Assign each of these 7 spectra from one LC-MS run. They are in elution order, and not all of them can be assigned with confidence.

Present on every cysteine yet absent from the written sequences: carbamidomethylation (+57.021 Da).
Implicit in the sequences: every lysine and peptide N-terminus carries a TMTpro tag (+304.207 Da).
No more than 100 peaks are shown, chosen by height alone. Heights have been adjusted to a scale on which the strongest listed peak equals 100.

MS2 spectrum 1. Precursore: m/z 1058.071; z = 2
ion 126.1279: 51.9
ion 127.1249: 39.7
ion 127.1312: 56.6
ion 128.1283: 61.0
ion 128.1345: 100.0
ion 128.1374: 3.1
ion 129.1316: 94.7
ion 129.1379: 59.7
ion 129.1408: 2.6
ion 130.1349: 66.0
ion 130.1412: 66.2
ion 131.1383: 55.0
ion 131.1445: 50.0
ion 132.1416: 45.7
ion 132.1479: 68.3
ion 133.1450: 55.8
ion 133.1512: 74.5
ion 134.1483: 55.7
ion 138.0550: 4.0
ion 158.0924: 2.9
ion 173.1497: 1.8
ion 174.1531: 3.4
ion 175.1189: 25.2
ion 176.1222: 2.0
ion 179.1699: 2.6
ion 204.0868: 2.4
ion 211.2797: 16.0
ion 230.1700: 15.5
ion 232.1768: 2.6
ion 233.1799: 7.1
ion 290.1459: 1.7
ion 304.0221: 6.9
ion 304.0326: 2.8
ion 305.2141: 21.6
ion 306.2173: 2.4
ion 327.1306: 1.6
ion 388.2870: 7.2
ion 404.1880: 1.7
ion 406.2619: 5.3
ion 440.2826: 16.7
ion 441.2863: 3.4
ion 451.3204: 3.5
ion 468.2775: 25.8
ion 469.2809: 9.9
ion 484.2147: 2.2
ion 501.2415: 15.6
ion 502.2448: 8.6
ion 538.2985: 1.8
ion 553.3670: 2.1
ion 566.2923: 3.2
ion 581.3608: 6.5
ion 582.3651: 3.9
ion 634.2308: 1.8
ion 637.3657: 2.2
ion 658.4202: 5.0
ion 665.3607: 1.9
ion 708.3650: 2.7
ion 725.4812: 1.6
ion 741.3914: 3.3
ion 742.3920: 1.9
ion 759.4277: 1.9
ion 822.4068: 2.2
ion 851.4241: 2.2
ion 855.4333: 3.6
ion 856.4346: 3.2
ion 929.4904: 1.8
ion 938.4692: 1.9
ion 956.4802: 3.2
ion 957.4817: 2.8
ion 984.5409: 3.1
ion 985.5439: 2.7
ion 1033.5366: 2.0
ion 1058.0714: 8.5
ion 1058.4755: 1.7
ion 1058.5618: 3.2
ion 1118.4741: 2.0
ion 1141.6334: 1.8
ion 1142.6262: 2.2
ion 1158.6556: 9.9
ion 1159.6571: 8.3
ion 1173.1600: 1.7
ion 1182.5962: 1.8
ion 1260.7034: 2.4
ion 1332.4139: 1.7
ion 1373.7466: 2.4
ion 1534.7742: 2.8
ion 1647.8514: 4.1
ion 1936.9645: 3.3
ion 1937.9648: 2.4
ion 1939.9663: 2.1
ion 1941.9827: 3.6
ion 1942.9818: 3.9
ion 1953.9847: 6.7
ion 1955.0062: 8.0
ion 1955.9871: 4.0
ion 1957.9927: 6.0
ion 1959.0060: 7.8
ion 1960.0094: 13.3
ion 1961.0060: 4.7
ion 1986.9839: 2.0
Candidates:
#1 YLCNTPQKPNDR as its M+1 isotope (firm)
PTMs: only the fixed ones
Molecular formula: C79[13C]14H150N22[15N]4O27S
Fragment assignments:
  128.1345 reporter ion
  129.1316 reporter ion
  133.1512 reporter ion
  132.1479 reporter ion
  130.1412 reporter ion
  130.1349 reporter ion
  128.1283 reporter ion
  129.1379 reporter ion
  127.1312 reporter ion
  133.1450 reporter ion
  134.1483 reporter ion
  131.1383 reporter ion
  126.1279 reporter ion
  131.1445 reporter ion
  132.1416 reporter ion
  127.1249 reporter ion
  468.2775 b1
  175.1189 y1
  305.2141 cleaved tag
  440.2826 a1
  501.2415 y4
  469.2809 b1 isotope
  1158.6556 y7
  502.2448 y4 isotope
  1159.6571 y7 isotope
  581.3608 b2
  658.4202 int(PQK)
  582.3651 b2 isotope
  855.4333 b4
  441.2863 a1 isotope
  741.3914 b3
  856.4346 b4 isotope
  956.4802 b5
  128.1374 reporter ion
  984.5409 int(PQKPND)
  158.0924 y1-NH3
  957.4817 b5 isotope
  985.5439 int(PQKPND) isotope
  129.1408 reporter ion
  306.2173 cleaved tag isotope
  1373.7466 y9
  484.2147 y4-NH3
  553.3670 a2
  176.1222 y1 isotope
  742.3920 b3 isotope
  938.4692 b5-H2O
  759.4277 int(KPND)
  1141.6334 y7-NH3
  290.1459 y2
  404.1880 y3
  327.1306 int(PND)

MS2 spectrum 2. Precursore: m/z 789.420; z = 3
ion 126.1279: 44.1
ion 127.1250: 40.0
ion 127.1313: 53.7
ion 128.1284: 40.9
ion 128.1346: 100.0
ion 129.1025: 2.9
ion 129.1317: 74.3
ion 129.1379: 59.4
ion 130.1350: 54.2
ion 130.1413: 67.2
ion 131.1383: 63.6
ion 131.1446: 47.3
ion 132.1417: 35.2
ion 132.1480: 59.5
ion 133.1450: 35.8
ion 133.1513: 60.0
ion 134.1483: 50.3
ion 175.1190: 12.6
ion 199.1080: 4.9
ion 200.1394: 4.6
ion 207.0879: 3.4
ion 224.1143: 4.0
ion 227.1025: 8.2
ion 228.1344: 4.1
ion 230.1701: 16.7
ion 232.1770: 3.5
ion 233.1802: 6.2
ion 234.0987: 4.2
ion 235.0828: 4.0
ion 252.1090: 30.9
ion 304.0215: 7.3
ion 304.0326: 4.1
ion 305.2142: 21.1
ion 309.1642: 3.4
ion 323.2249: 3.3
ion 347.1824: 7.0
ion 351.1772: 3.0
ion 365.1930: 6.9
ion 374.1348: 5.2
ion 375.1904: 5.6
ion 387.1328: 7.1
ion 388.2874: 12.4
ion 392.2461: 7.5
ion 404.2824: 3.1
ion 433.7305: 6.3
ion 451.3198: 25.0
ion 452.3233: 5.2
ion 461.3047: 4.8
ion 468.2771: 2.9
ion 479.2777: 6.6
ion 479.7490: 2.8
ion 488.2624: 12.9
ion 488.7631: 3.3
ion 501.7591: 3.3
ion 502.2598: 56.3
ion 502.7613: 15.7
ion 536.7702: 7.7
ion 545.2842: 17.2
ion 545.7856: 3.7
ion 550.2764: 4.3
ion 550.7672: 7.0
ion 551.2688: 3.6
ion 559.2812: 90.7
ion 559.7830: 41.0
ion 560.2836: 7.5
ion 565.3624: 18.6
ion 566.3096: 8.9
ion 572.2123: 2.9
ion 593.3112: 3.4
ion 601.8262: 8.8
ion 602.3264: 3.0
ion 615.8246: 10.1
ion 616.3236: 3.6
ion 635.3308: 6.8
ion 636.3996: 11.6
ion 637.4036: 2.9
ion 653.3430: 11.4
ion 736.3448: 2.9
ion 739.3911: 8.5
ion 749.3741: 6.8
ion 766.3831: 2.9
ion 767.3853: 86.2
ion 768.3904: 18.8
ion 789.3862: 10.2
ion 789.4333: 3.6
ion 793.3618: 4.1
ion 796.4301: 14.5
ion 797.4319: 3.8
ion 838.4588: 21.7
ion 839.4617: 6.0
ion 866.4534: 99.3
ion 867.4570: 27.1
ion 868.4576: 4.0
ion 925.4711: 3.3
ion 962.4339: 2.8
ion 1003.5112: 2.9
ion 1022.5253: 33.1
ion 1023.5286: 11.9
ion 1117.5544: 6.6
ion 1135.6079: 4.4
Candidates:
#1 SSSSNVHNILPECANK as its M+1 isotope (firm)
PTMs: only the fixed ones
Molecular formula: C87[13C]14H167N25[15N]4O33S
Species: Rattus norvegicus
Fragment assignments:
  128.1346 reporter ion
  866.4534 b6
  559.2812 b8²⁺
  767.3853 b5
  129.1317 reporter ion
  130.1413 reporter ion
  131.1383 reporter ion
  133.1513 reporter ion
  132.1480 reporter ion
  129.1379 reporter ion
  502.2598 b7²⁺
  130.1350 reporter ion
  127.1313 reporter ion
  134.1483 reporter ion
  131.1446 reporter ion
  126.1279 reporter ion
  559.7830 b8²⁺ isotope
  128.1284 reporter ion
  127.1250 reporter ion
  133.1450 reporter ion
  132.1417 reporter ion
  1022.5253 y6
  252.1090 int(HN)
  867.4570 b6 isotope
  451.3198 y1
  838.4588 a6
  305.2142 cleaved tag
  768.3904 b5 isotope
  565.3624 y2
  502.7613 b7²⁺ isotope
  796.4301 y4
  1023.5286 y6 isotope
  636.3996 y3
  653.3430 b4
  615.8246 b9²⁺
  566.3096 b3
  739.3911 a5
  227.1025 int(PE)
  560.2836 b8²⁺ 2nd isotope
  392.2461 b1
  387.1328 int(PEC)
  550.7672 b8-NH3²⁺
  365.1930 int(HNI)
  635.3308 b4-H2O
  749.3741 b5-H2O
  479.2777 b2
  1117.5544 b8
  839.4617 a6 isotope
  452.3233 y1 isotope
  199.1080 int(PE-CO)
  200.1394 int(NI-CO)
  1135.6079 y7
  550.2764 b8-H2O²⁺
  228.1344 int(NI)
  224.1143 int(HN-CO)
  868.4576 b6 2nd isotope
  797.4319 y4 isotope
  616.3236 b9²⁺ isotope
  551.2688 b8-NH3²⁺ isotope
  925.4711 y5
  351.1772 int(NVH)
  1003.5112 b7
  572.2123 int(PECAN)
  637.4036 y3 isotope

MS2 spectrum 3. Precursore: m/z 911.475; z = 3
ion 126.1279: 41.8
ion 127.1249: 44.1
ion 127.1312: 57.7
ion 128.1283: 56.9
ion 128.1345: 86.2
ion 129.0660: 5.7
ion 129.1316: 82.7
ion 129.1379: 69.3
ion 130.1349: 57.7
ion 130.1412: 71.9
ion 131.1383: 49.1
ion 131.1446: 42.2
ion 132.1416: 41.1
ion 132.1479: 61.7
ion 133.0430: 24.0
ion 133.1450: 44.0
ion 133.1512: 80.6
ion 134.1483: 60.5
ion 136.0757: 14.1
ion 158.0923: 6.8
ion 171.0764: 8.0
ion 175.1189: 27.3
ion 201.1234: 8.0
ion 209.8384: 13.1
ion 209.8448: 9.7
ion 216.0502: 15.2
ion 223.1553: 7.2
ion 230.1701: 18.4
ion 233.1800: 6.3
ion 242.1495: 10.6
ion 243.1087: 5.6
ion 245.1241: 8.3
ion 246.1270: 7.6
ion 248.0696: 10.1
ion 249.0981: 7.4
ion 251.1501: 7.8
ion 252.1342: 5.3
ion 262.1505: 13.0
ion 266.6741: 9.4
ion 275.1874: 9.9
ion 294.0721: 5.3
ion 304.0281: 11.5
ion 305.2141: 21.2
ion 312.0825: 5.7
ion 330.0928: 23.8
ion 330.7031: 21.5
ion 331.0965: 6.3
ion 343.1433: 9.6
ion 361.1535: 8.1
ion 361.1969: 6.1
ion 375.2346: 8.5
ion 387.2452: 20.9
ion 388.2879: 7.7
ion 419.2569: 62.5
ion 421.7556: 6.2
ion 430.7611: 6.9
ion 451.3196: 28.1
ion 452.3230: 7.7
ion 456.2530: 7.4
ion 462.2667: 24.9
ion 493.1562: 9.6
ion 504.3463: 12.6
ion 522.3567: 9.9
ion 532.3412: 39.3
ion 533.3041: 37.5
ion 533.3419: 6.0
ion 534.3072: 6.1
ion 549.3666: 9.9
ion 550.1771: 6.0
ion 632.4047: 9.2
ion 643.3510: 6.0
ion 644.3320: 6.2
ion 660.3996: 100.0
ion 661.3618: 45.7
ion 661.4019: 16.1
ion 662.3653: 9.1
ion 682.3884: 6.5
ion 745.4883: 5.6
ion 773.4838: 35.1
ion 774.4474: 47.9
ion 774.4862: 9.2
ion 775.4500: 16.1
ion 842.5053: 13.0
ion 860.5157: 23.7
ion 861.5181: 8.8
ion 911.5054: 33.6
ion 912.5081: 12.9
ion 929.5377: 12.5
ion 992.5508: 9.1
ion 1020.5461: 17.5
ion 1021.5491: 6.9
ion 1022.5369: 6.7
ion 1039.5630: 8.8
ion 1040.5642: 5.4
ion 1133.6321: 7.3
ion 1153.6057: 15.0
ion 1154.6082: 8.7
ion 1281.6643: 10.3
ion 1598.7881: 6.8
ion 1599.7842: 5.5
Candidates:
#1 NLQLSCLSTEQNQHLQASLSR as its M+1 isotope (firm)
PTMs: only the fixed ones
Molecular formula: C107[13C]7H192N34[15N]2O39S
Species: Rattus norvegicus
Fragment assignments:
  660.3996 b3
  128.1345 reporter ion
  129.1316 reporter ion
  133.1512 reporter ion
  130.1412 reporter ion
  129.1379 reporter ion
  419.2569 b1
  132.1479 reporter ion
  134.1483 reporter ion
  127.1312 reporter ion
  130.1349 reporter ion
  128.1283 reporter ion
  131.1383 reporter ion
  774.4474 y7
  661.3618 y6
  127.1249 reporter ion
  133.1450 reporter ion
  131.1446 reporter ion
  126.1279 reporter ion
  132.1416 reporter ion
  532.3412 b2
  533.3041 y5
  773.4838 b4
  175.1189 y1
  462.2667 y4
  133.0430 imm(C(cam))
  860.5157 b5
  305.2141 cleaved tag
  1020.5461 b6
  775.4500 y7 isotope
  661.4019 b3 isotope
  1153.6057 y10
  262.1505 y2
  842.5053 b5-H2O
  504.3463 a2
  242.1495 int(LQ)
  1281.6643 y11
  248.0696 int(SC)
  343.1433 int(LSC-H2O)
  774.4862 b4 isotope
  632.4047 a3
  662.3653 y6 isotope
  992.5508 a6
  861.5181 b5 isotope
  1039.5630 y9
  1154.6082 y10 isotope
  375.2346 y3
  245.1241 y2-NH3
  361.1535 int(LSC)
  201.1234 int(LS)
  251.1501 int(HL)
  456.2530 y8²⁺
  1133.6321 b7
  223.1553 int(HL-CO)
  1021.5491 b6 isotope
  1598.7881 y14
  158.0923 y1-NH3
  1022.5369 y9-NH3
  644.3320 y6-NH3
  534.3072 y5 isotope
  533.3419 b2 isotope
  643.3510 y6-H2O
  745.4883 a4
  243.1087 int(QN)
  1599.7842 y14 isotope
  1040.5642 y9 isotope

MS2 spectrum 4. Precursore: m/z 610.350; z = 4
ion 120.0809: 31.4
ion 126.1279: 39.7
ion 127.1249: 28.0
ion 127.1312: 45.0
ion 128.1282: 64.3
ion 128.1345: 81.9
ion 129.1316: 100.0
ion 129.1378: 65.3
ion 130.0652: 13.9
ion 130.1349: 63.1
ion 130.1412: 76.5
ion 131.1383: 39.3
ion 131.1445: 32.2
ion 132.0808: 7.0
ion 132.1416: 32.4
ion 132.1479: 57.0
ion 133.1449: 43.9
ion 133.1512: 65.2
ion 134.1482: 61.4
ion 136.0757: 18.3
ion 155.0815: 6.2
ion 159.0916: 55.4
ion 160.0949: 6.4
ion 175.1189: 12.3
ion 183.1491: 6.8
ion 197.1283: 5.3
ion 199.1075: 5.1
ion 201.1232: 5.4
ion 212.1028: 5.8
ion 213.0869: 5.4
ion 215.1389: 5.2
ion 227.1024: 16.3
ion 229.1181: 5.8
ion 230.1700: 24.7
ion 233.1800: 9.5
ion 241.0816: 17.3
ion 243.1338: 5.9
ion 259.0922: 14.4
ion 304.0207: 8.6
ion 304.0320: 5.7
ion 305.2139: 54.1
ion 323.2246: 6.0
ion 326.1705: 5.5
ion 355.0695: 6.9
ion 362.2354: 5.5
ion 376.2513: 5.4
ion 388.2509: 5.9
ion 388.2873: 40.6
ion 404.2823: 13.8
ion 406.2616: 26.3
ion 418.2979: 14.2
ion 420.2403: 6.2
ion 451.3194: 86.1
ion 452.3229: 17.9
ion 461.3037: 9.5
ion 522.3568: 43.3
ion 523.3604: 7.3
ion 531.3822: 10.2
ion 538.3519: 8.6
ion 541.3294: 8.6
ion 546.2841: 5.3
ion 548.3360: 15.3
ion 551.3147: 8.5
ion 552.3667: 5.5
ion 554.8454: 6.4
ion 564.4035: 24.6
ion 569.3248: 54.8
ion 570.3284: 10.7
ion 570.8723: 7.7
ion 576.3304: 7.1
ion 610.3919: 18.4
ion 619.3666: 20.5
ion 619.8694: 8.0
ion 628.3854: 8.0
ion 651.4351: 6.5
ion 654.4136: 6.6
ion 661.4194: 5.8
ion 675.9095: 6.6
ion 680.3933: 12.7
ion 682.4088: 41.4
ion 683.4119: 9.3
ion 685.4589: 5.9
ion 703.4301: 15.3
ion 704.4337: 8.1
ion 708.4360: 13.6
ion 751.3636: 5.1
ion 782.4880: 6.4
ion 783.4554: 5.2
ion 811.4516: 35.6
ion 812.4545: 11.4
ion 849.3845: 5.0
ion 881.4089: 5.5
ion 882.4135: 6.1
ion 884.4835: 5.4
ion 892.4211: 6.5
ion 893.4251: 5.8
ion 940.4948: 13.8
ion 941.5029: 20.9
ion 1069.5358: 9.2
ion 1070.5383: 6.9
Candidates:
#1 TYLEEELDKWAK as its M+1 isotope (firm)
PTMs: only the fixed ones
Molecular formula: C94[13C]21H180N18[15N]6O32
Species: Rattus norvegicus
Fragment assignments:
  129.1316 reporter ion
  451.3194 y1
  128.1345 reporter ion
  130.1412 reporter ion
  129.1378 reporter ion
  133.1512 reporter ion
  128.1282 reporter ion
  130.1349 reporter ion
  134.1482 reporter ion
  132.1479 reporter ion
  159.0916 imm(W)
  569.3248 b2
  305.2139 cleaved tag
  127.1312 reporter ion
  133.1449 reporter ion
  522.3568 y2
  682.4088 b3
  126.1279 reporter ion
  131.1383 reporter ion
  811.4516 b4
  132.1416 reporter ion
  131.1445 reporter ion
  127.1249 reporter ion
  406.2616 b1
  941.5029 b5 isotope
  136.0757 imm(Y)
  452.3229 y1 isotope
  940.4948 b5
  708.4360 y3
  812.4545 b4 isotope
  570.3284 b2 isotope
  683.4119 b3 isotope
  1069.5358 b6
  541.3294 a2
  551.3147 b2-H2O
  628.3854 y5²⁺
  570.8723 y4²⁺
  523.3604 y2 isotope
  1070.5383 b6 isotope
  654.4136 a3
  160.0949 imm(W) isotope
  661.4194 int(LDK)
  783.4554 a4

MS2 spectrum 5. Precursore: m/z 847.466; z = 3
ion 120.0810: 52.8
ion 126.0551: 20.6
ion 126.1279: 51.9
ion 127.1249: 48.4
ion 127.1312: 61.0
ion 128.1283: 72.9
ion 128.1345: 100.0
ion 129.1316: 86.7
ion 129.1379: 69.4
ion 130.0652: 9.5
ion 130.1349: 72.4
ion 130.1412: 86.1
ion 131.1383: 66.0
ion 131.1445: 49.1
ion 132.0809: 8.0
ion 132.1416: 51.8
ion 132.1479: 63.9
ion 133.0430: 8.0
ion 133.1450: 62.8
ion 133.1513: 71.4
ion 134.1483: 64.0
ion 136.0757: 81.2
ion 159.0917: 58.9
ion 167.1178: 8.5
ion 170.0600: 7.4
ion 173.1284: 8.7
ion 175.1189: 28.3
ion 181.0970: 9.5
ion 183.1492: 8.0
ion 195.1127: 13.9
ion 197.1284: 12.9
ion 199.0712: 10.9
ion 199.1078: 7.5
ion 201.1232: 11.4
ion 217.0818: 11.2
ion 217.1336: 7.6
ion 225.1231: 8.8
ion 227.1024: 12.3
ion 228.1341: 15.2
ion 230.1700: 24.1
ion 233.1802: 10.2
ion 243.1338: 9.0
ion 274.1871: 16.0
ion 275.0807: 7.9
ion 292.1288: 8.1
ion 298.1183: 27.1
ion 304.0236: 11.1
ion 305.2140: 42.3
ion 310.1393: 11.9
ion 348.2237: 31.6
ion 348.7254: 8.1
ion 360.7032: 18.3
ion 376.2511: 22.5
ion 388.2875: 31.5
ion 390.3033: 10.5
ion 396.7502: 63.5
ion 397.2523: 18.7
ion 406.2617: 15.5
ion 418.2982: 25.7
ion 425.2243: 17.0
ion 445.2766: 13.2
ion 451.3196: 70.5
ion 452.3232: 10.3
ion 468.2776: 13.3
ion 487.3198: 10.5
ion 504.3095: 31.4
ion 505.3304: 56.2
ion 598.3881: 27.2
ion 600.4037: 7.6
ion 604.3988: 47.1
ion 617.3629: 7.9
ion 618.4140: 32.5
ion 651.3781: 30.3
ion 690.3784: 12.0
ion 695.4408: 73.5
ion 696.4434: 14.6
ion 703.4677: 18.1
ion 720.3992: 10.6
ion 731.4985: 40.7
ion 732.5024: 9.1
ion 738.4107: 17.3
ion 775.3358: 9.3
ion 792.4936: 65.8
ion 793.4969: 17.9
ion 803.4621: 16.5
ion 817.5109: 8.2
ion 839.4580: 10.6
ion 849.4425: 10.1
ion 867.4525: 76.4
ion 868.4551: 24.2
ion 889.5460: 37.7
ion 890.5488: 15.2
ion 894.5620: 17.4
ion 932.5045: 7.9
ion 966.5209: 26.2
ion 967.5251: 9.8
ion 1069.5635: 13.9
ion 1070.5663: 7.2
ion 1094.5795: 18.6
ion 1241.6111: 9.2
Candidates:
#1 AQFSEVQLEWQPPPFK as its M+1 isotope (firm)
PTMs: only the fixed ones
Molecular formula: C108[13C]14H181N23[15N]4O31
Species: Rattus norvegicus
Fragment assignments:
  128.1345 reporter ion
  129.1316 reporter ion
  130.1412 reporter ion
  867.4525 b5
  695.4408 y3
  128.1283 reporter ion
  130.1349 reporter ion
  133.1513 reporter ion
  451.3196 y1
  129.1379 reporter ion
  131.1383 reporter ion
  792.4936 y4
  134.1483 reporter ion
  132.1479 reporter ion
  396.7502 y4²⁺
  133.1450 reporter ion
  127.1312 reporter ion
  159.0917 imm(W)
  120.0810 imm(F)
  126.1279 reporter ion
  132.1416 reporter ion
  131.1445 reporter ion
  127.1249 reporter ion
  305.2140 cleaved tag
  889.5460 y5
  348.2237 y3²⁺
  504.3095 b2
  651.3781 b3
  598.3881 y2
  966.5209 b6
  868.4551 b5 isotope
  376.2511 b1
  397.2523 y4²⁺ isotope
  1094.5795 b7
  793.4969 y4 isotope
  738.4107 b4
  228.1341 int(VQ)
  890.5488 y5 isotope
  696.4434 y3 isotope
  195.1127 int(PP)
  445.2766 y5²⁺
  217.0818 int(SE)
  199.0712 int(SE-H2O)
  720.3992 b4-H2O
  839.4580 a5
  452.3232 y1 isotope
  849.4425 b5-H2O
  967.5251 b6 isotope
  243.1338 int(LE)
  225.1231 int(LE-H2O)
  167.1178 int(PP-CO)
  348.7254 y3²⁺ isotope

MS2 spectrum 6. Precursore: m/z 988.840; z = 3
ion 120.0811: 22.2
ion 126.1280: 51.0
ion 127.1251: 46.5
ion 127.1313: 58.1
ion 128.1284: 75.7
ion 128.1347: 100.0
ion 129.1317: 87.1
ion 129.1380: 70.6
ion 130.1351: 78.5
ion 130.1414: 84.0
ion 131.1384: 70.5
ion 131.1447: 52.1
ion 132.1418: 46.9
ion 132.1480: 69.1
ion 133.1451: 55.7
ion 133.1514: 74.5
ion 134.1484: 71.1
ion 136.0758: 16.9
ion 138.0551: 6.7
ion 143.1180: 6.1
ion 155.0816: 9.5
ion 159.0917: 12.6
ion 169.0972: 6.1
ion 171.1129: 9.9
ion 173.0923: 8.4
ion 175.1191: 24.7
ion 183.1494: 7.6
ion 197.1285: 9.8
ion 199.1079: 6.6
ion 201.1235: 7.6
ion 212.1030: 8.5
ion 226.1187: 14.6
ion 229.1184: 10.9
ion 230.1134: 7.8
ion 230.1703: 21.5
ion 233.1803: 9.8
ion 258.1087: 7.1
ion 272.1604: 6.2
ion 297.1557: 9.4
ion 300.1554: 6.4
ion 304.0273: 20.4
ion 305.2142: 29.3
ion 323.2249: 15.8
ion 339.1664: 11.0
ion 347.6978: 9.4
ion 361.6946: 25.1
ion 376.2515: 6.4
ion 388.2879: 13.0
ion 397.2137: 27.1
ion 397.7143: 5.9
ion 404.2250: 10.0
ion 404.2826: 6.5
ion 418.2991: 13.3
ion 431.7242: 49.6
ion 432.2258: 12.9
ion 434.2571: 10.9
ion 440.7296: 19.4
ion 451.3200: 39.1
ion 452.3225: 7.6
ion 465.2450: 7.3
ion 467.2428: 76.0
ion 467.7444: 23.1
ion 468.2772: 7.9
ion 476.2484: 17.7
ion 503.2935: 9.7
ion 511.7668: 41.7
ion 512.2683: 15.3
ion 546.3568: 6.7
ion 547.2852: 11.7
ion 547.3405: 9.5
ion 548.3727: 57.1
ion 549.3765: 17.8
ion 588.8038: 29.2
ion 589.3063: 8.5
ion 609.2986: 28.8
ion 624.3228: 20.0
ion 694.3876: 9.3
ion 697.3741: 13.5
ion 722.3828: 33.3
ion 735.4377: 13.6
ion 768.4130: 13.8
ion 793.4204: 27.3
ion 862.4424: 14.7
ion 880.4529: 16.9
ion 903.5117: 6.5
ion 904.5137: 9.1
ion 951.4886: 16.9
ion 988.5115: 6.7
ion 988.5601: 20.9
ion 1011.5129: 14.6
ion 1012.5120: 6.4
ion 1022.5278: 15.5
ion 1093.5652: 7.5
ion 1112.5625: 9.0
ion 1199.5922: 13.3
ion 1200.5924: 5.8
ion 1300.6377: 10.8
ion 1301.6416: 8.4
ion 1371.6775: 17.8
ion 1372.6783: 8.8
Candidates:
#1 CSGIASAAATAVEVATSTGWAGHVAGTR as its M+1 isotope (firm)
PTMs: only the fixed ones
Molecular formula: C119[13C]7H204N36[15N]2O42S
Species: Rattus norvegicus
Fragment assignments:
  128.1347 reporter ion
  129.1317 reporter ion
  130.1414 reporter ion
  130.1351 reporter ion
  128.1284 reporter ion
  133.1514 reporter ion
  134.1484 reporter ion
  129.1380 reporter ion
  131.1384 reporter ion
  132.1480 reporter ion
  127.1313 reporter ion
  133.1451 reporter ion
  131.1447 reporter ion
  126.1280 reporter ion
  132.1418 reporter ion
  127.1251 reporter ion
  722.3828 b4
  305.2142 cleaved tag
  609.2986 b3
  793.4204 b5
  175.1191 y1
  1371.6775 y14
  880.4529 b6
  951.4886 b7
  1022.5278 b8
  862.4424 b6-H2O
  1011.5129 y10
  768.4130 y8
  697.3741 y7
  1199.5922 y12
  159.0917 imm(W)
  1300.6377 y13
  404.2250 y4
  503.2935 y5
  694.3876 a4
  1112.5625 y11
  1372.6783 y14 isotope
  212.1030 int(ASA-H2O)
  1301.6416 y13 isotope
  230.1134 int(ASA)
  1093.5652 b9
  465.2450 b1
  300.1554 int(AVE)
  1012.5120 y10 isotope
  272.1604 int(IAS)
  1200.5924 y12 isotope

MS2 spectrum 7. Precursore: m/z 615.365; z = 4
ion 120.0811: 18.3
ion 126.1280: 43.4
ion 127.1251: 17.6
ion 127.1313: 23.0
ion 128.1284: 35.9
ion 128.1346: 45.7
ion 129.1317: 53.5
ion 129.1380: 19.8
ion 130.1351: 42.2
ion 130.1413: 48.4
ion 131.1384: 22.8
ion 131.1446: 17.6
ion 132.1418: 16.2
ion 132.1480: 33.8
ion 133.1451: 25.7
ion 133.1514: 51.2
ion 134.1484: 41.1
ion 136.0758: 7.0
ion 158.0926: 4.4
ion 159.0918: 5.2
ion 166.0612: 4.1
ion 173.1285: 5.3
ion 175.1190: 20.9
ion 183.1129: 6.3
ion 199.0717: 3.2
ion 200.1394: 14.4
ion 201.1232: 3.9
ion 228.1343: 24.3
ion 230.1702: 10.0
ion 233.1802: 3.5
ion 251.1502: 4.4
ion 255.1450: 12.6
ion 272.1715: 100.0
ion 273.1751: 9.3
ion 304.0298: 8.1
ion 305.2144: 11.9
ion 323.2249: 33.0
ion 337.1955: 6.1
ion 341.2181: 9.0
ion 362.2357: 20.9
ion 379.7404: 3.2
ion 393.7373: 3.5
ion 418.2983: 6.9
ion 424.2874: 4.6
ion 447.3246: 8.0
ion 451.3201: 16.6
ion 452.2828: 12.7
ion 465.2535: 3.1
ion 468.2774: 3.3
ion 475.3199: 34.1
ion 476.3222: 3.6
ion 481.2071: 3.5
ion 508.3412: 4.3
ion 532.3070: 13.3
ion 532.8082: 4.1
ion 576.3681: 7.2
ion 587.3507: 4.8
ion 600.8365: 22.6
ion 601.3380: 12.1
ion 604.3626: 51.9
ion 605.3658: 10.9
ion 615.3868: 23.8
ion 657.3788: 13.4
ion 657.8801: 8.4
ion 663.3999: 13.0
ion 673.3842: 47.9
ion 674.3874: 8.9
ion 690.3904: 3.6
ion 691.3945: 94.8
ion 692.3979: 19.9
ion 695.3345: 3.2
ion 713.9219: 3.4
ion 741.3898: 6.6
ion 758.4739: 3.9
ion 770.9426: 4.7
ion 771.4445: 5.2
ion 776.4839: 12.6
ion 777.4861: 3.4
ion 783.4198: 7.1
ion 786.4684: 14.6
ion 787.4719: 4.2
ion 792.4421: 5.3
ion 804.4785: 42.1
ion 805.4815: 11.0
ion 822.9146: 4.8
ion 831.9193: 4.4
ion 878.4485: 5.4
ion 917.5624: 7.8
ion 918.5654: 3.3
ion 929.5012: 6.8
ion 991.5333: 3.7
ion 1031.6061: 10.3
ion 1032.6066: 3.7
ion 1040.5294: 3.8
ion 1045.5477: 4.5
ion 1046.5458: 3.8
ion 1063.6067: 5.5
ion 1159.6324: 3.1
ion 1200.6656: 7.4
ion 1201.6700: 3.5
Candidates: unknown

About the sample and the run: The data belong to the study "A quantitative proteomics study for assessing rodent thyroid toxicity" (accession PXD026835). Species sampled: Rattus norvegicus. Male Wistar rats were fed the direct thyroid toxicant propylthiouracil or the indirect toxicant phenytoin at two doses for 2 or 4 weeks, or 4 weeks plus 2 weeks recovery, with vehicle-diet controls, to study thyroid toxicity by multi-omics. Liver and thyroid proteomes were measured in TMTpro 16-plex mixes, each combining treatment groups, controls and a pooled reference. The runs here are the two fractions of one liver TMT mix. Sample details: strain: Wistar (RjHan:WI), male; material: liver; fraction: 2. The proteins were cleaved with trypsin. How were the spectra acquired? On Q Exactive HF, using HCD.